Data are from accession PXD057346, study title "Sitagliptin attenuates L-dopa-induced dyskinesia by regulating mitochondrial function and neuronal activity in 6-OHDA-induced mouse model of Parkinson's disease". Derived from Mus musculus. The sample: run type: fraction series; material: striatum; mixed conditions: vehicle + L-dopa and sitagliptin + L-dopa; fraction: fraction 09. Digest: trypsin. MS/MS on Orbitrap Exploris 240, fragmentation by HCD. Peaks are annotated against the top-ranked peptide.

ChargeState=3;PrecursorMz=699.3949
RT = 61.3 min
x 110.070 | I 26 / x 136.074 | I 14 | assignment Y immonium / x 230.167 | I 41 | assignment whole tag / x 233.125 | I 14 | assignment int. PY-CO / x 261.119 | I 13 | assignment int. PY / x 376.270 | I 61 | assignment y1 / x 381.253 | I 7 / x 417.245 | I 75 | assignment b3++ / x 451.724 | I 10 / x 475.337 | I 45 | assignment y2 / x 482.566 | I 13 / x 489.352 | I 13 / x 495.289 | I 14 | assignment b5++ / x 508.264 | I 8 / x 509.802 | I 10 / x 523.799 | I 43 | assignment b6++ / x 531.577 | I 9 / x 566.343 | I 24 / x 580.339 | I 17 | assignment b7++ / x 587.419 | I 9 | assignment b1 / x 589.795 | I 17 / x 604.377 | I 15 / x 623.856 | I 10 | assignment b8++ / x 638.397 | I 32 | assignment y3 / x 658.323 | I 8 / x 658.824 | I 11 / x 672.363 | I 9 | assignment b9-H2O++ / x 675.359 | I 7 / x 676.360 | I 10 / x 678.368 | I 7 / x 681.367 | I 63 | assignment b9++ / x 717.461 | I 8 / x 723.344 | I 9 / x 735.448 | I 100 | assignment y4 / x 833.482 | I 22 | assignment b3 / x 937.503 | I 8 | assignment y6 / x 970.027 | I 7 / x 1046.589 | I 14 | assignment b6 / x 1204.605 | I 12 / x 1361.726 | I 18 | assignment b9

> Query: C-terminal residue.
Lysine (K)

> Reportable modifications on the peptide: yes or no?
Yes, specifically a TMT 6/10/11-plex tag on the N-terminus, a TMT 6/10/11-plex tag on K1 and a TMT 6/10/11-plex tag on K13.

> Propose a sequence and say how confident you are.
[TMT6plex]-K[TMT6plex]MDVGGLSDPYVK[TMT6plex] (near certain, 99%)

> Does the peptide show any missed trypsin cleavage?
missed=1; after K1.

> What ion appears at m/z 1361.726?
The ion b9 gives the peak at m/z 1361.726; it corresponds to the first 9 residues (KMDVGGLSD), charge 1+.